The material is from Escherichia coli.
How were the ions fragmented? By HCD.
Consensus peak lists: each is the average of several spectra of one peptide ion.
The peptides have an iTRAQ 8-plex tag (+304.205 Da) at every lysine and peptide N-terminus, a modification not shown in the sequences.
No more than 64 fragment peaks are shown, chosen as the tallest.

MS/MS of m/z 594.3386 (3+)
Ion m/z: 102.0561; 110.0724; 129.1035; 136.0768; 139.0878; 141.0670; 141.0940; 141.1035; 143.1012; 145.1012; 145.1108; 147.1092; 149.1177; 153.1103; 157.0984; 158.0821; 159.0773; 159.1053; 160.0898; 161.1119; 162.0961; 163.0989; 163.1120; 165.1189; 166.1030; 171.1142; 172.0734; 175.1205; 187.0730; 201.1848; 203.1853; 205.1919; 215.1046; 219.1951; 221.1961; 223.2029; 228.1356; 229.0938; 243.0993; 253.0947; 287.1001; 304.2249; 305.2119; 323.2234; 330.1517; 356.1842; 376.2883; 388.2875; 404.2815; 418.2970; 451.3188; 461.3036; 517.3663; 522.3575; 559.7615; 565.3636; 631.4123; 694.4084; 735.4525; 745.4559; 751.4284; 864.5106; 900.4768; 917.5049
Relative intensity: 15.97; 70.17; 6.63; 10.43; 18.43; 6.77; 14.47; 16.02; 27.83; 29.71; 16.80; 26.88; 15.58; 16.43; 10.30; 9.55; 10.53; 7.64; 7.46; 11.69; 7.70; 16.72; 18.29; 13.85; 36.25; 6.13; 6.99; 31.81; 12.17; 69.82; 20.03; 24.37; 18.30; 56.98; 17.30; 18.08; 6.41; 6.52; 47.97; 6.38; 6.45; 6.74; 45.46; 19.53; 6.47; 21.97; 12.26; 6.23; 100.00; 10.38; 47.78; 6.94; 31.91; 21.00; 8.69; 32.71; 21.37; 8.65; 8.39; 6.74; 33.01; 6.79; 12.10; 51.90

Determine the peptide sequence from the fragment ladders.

The precursor at m/z 594.3386, charge 3+, has a neutral mass of 1779.994 Da.

y ladder as read from the C-terminus, with water plus a proton (19.018) as the base:
y1 451.3188: +432.3010 = K(+304.21)
y2 565.3636: +114.0448 = N
y3 694.4084: +129.0448 = E
y4 751.4284: +57.0200 = G
y5 864.5106: +113.0822 = L/I
The last y ion falls 916.49 short of MH+, which corresponds to an open gap

Stepping through the b ions from the N-terminus, beginning from a proton (1.007):
b1 404.2815: +403.2742 = V with the terminal +304.21
b2 517.3663: +113.0848 = L/I
b3 631.4123: +114.0460 = N
b4 745.4559: +114.0436 = N
b6 917.5049: +172.0490 = a gap (could be D + G, in either order)

The steps fix VLNN[172.0490 Da]LGENK, where a mass stands for residues that they leave open. L stands for leucine or isoleucine, which have the same mass.

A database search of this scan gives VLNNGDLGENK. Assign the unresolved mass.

Gap 172.0490 -> GD (172.048)
Whole peptide: calculated 1779.994 Da, measured 1779.994.

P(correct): 99%
Labelled peaks: 451.3188 y1, 565.3636 y2, 694.4084 y3, 751.4284 y4, 864.5106 y5, 404.2815 b1, 517.3663 b2, 631.4123 b3, 745.4559 b4, 917.5049 b6, 900.4768 b6-NH3, 376.2883 a1, 287.1001 internal NGD, 102.0561 immonium E, 305.2119 tag ion